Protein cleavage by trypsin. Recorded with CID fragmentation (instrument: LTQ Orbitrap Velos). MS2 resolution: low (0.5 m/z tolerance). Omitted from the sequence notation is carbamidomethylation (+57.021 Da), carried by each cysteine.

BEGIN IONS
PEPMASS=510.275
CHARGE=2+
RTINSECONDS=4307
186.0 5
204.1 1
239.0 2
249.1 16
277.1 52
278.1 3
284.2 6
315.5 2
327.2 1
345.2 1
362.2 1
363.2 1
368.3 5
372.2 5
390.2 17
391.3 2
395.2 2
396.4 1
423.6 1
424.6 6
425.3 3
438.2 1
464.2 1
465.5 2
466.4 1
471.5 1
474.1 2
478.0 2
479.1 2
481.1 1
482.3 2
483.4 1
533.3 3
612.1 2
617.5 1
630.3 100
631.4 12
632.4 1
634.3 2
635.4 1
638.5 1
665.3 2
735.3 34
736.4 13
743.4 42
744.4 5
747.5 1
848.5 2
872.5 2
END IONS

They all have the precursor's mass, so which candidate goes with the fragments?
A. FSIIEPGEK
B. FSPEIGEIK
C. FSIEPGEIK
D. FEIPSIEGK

D, sequence FEIPSIEGK. Matched fragment ions of the b and y series: 2 for A, 3 for B, 2 for C and 9 for D.

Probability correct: 99%
Marked peaks: y2-H2O (186.0) | a2 (249.1) | b2 (277.1) | b3 (390.2) | b3 13C (391.3) | y5 (533.3) | y6 (630.3) | y6 13C (631.4) | y7 (743.4) | y7 13C (744.4) | y8 (872.5)